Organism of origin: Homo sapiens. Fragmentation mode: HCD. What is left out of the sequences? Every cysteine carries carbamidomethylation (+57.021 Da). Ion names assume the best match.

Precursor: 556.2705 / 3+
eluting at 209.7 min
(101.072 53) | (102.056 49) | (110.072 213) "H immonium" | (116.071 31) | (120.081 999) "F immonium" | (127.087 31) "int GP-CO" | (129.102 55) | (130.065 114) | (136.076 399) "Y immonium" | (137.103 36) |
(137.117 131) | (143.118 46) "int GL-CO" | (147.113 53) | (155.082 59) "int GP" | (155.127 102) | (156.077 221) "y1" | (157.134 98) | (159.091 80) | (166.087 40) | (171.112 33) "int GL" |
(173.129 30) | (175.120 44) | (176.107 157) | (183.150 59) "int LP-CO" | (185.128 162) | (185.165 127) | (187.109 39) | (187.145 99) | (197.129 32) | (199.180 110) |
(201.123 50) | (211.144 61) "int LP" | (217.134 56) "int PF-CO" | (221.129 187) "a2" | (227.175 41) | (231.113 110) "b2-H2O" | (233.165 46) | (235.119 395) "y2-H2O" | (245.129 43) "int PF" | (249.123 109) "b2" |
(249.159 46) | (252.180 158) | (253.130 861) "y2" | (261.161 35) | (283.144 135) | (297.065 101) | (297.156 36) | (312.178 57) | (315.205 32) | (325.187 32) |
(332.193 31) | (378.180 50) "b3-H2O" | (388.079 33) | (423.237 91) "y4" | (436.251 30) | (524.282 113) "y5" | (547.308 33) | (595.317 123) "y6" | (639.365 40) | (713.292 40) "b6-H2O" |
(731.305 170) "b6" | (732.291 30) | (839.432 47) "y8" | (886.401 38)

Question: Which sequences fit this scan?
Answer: FTFYDGPPFATGLPH
Match probability: 99%